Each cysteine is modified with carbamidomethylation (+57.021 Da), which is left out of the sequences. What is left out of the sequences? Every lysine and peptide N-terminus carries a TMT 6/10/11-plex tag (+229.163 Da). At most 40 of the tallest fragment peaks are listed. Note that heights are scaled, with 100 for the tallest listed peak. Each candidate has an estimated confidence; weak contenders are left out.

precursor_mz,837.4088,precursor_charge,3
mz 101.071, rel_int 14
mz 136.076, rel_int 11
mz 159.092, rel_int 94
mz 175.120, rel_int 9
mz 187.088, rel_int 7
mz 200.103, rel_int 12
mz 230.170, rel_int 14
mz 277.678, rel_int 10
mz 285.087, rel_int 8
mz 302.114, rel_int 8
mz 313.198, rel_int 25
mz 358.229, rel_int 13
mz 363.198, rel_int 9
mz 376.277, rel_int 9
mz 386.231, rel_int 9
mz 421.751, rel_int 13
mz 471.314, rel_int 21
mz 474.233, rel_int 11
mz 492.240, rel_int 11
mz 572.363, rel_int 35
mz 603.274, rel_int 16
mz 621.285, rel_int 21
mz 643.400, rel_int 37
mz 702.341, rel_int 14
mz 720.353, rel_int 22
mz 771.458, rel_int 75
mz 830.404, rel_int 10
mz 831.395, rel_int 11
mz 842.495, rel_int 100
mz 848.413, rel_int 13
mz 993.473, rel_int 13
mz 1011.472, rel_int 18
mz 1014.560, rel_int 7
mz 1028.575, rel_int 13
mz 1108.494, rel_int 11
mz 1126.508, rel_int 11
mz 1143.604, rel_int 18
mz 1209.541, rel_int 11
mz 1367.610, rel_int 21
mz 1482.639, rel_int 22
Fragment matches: b6 842.495 | W immonium 159.092 | b5 771.458 | b4 643.400 | b3 572.363 | y6 720.353 | y13 1482.639 | y5 621.285 | y12 1367.610 | b2 471.314 | y8 1011.472 | b8 1143.604 | y5-H2O 603.274 | y6-H2O 702.341 | intact tag 230.170 | Q immonium 101.071 | y7 848.413 | b1 358.229 | y8-H2O 993.473 | b7 1028.575 | internal AQ 200.103 | y9 1126.508 | y9-H2O 1108.494 | y4-H2O 474.233 | p-H2O^3+ 831.395 | Y immonium 136.076 | y4 492.240 | y10 1209.541 | y7-H2O 830.404 | y1 175.120 | y3 363.198 | internal WD 302.114
Candidate sequences:
  QITAQAWDGTT(-h2o)DYQVEETSR (prob. 0.55)
  QITAQAWDGTTD(-h2o)YQVEETSR (prob. 0.25)
  QITAQAWDGT(-h2o)TDYQVEETSR (prob. 0.10)
The doubt is over which residue is modified.
Source protein: 17S U2 SnRNP complex component HTATSF1 (Htatsf1, A6KSQ2); Observed mass: 2509.205 Da

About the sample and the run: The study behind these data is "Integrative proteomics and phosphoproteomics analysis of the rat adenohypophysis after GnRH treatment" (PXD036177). The sample material stems from Rattus norvegicus. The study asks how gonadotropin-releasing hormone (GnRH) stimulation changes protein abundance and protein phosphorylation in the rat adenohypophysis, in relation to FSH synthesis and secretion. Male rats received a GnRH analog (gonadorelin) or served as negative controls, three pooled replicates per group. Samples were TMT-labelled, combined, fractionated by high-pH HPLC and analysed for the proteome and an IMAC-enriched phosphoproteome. enzyme=trypsin. Setup: Q Exactive HF, HCD.